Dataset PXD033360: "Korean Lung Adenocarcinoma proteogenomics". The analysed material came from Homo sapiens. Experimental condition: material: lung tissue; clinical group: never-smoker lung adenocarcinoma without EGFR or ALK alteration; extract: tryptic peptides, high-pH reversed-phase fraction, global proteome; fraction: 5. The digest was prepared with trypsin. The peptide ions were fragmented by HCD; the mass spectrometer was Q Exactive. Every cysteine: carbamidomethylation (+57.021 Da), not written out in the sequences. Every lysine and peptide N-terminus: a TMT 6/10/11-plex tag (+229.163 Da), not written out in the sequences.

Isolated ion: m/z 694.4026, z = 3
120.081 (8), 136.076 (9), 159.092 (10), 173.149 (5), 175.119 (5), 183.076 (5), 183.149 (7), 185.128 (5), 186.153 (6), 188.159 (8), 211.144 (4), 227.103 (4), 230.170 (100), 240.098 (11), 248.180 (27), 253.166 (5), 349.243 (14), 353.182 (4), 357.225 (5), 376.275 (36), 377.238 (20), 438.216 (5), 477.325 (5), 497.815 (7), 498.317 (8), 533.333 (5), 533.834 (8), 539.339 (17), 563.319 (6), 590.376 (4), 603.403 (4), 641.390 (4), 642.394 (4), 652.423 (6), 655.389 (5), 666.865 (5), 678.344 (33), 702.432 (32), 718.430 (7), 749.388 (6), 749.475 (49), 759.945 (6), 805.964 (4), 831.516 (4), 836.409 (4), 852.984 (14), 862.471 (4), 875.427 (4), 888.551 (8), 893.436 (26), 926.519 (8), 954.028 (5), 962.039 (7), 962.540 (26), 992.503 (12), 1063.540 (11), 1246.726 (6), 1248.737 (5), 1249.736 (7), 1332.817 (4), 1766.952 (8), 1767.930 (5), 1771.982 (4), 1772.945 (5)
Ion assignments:
mz,ion
376.275,y1 +K
539.339,y2 +Y
652.423,y3 +L
749.475,y4 +P
1332.817,y10
702.432,y11++ +A
759.945,y12++ +D
852.984,y13++ +W
377.238,b1 +F
563.319,b2 +W
678.344,b3 +D
749.388,b4 +A
836.409,b5 +S
893.436,b6 +G
992.503,b7 +V
1063.540,b8 +A
666.865,b10++ +LR
888.551,y5-NH3
875.427,b6-H2O
349.243,a1
183.149,int. PL-CO
185.128,int. AL
211.144,int. PL
120.081,imm. F
136.076,imm. Y
159.092,imm. W
230.170,intact tag
Proposed sequence: FWDASGVALRPLYK 0.99
Mods: only the fixed ones | Monoisotopic mass: 2080.1875 Da | Mass error: -0.7 ppm | Protein match: Lethal(2) giant larvae protein homolog 1 (LLGL1, Q15334) | Location: 459-472 | Species: Homo sapiens | Precursor neutral mass: 2080.186 Da